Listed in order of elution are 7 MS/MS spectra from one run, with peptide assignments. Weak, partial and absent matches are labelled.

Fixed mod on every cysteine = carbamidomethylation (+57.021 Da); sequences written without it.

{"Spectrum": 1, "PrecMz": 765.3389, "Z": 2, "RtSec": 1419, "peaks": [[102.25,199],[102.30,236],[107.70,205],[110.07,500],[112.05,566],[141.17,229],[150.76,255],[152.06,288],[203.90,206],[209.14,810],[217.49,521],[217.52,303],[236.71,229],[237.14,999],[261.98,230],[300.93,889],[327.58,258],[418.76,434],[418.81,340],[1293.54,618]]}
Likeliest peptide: HVEDASNAEDDATR
Match probability: 50%
Explained peaks: 1293.54 y12; 237.14 b2; 209.14 a2; 110.07 imm. H

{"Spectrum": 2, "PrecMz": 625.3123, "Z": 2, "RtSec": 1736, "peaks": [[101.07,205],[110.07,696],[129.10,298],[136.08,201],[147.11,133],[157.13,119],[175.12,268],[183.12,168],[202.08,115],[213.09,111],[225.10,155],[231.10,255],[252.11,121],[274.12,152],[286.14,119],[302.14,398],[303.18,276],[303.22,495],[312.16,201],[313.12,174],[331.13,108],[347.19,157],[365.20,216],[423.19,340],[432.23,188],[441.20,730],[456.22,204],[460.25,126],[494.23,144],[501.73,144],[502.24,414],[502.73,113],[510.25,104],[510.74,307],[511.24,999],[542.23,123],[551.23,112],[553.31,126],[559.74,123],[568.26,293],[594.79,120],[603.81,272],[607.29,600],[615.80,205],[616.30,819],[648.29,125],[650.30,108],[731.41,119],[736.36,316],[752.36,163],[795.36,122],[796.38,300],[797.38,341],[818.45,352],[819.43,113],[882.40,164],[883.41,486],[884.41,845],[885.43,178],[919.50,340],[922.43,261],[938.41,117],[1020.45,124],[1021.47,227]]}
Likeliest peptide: [Carbamyl]-GTETSDVVDKR
Match probability: 65%
Explained peaks: 175.12 y1; 303.22 y2; 731.41 y6; 818.45 y7; 919.50 y8; 460.25 y8^2; 202.08 b2; 331.13 b3; 313.12 b3-18; 616.30 precursor-18^2

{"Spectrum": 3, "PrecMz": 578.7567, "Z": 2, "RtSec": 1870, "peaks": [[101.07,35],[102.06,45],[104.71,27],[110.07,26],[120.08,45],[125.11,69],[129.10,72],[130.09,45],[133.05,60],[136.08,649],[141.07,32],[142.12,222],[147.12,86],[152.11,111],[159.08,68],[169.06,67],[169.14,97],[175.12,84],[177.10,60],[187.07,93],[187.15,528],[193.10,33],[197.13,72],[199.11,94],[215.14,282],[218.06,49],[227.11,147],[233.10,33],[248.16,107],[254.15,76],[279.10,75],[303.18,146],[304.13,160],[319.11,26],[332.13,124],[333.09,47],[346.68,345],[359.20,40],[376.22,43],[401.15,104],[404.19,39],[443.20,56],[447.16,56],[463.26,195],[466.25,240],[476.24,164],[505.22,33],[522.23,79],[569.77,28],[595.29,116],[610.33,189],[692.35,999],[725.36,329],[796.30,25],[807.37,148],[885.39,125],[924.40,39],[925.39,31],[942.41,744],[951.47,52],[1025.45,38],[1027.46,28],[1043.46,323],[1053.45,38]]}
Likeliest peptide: EGYDPEYGAR
Match probability: 99%
Calculated monoisotopic mass: 1155.4833 Da
Intensity explained: 38%
Backbone bonds with an ion: 8 of 9
Order not shown by the fragments: G8-A9
Explained peaks: 175.12 y1; 303.18 y3; 466.25 y4; 595.29 y5; 692.35 y6; 346.68 y6^2; 807.37 y7; 404.19 y7^2; 1027.46 y9; 187.07 b2; 169.06 b2-18; 332.13 b3-18; 447.16 b4-18; 102.06 a1; 159.08 a2; 136.08 imm. Y

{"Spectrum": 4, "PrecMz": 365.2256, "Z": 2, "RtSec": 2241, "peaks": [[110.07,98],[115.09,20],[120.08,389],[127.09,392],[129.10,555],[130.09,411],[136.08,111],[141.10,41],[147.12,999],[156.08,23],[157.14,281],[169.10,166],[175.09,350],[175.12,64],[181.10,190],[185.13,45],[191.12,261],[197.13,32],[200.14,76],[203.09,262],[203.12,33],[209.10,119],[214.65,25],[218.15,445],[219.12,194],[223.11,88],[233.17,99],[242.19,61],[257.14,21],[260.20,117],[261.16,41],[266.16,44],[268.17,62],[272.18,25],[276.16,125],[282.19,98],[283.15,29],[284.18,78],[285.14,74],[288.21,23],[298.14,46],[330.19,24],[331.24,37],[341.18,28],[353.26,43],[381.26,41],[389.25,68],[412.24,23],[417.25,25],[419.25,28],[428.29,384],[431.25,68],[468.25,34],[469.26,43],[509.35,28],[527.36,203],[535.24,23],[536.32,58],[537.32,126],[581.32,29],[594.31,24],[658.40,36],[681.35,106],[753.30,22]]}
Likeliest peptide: AMVPAIK
Match probability: 99%
Calculated monoisotopic mass: 728.4255 Da
Intensity explained: 45%
Backbone bonds with an ion: 6 of 6
Order not shown by the fragments: none
Explained peaks: 147.12 y1; 260.20 y2; 331.24 y3; 428.29 y4; 214.65 y4^2; 527.36 y5; 658.40 y6; 203.09 b2; 129.10 y1-18; 130.09 y1-17; 242.19 y2-18; 175.09 a2; 268.17 internal VPA; 282.19 internal PAI; 381.26 internal VPAI

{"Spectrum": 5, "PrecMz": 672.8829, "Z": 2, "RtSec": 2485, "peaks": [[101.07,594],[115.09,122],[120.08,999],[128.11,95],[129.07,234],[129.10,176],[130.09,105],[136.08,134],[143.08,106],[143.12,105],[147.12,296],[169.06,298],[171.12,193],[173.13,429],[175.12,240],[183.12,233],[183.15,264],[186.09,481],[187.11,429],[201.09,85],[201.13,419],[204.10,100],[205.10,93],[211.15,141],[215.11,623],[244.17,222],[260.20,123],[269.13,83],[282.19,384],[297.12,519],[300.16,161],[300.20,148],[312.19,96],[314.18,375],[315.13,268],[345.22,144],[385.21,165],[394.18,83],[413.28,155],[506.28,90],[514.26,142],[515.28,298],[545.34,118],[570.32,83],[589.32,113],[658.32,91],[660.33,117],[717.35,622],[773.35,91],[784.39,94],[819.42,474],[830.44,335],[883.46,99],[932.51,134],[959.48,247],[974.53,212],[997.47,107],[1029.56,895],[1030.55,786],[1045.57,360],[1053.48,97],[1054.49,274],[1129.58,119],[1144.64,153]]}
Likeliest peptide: VTVAN[Deamidated]NTVSLTPK
Match probability: 50%
Also possible: VTVANN[Deamidated]TVSLTPK [45%]
The doubt is over which residue is modified.
Explained peaks for the first candidate: 147.12 y1; 244.17 y2; 345.22 y3; 545.34 y5; 974.53 y9; 1045.57 y10; 1144.64 y11; 201.13 b2; 300.20 b3; 129.10 y1-18; 130.09 y1-17; 183.12 b2-18; 282.19 b3-18; 173.13 a2

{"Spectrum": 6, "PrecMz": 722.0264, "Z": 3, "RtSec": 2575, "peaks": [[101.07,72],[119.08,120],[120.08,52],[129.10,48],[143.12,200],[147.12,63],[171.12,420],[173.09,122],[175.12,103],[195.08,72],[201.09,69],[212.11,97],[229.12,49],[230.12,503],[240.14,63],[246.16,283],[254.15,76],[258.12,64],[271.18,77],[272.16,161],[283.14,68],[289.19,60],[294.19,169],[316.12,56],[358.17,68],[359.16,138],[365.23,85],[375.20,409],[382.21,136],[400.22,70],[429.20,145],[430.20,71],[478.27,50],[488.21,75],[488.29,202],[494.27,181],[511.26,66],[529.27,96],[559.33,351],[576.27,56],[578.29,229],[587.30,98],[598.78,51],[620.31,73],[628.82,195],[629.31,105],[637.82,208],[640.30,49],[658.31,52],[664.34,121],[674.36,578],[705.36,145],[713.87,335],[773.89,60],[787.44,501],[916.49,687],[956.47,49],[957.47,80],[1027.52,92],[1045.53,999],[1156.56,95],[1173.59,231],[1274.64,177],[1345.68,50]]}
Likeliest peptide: no confident match

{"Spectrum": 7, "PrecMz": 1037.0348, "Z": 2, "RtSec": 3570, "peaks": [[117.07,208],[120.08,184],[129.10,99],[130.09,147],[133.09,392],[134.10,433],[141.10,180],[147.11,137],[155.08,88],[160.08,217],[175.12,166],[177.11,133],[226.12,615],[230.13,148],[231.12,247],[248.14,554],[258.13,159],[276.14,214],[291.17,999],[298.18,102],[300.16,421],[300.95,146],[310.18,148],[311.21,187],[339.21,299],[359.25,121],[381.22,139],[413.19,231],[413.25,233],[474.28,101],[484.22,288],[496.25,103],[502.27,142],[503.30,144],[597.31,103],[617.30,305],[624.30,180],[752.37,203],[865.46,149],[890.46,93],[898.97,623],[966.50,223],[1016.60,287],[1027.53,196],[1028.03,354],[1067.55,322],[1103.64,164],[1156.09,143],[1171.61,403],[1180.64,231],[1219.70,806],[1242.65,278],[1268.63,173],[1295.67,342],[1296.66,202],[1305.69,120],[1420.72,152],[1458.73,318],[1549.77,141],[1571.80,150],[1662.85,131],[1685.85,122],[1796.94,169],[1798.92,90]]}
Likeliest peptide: QFPGALYDLTTLQQDAYK at M+1
Match probability: 99%
Calculated monoisotopic mass: 2071.0262 Da
Intensity explained: 49%
Backbone bonds with an ion: 14 of 17
Order not shown by the fragments: Q1-F2, P3-A5
Explained peaks: 147.11 y1; 310.18 y2; 381.22 y3; 496.25 y4; 624.30 y5; 752.37 y6; 865.46 y7; 966.50 y8; 1067.55 y9; 1180.64 y10; 1295.67 y11; 1458.73 y12; 1571.80 y13; 1796.94 y16; 898.97 y16^2; 276.14 b2; 129.10 y1-18; 130.09 y1-17; 890.46 y16-17^2; 258.13 b2-18; 413.19 b4-17; 484.22 b5-17; 597.31 b6-17; 248.14 a2; 1027.53 precursor-18^2; 1028.03 precursor-17^2; 226.12 internal PGA; 339.21 internal PGAL; 502.27 internal PGALY; 617.30 internal PGALYD; 120.08 imm. F

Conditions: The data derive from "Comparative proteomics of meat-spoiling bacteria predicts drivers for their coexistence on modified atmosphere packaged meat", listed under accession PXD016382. The sample: material: bacterial cells; medium: meat simulation medium; time: exponential growth phase. Proteins were subjected to digestion with trypsin. These are HCD spectra acquired on Q Exactive HF-X.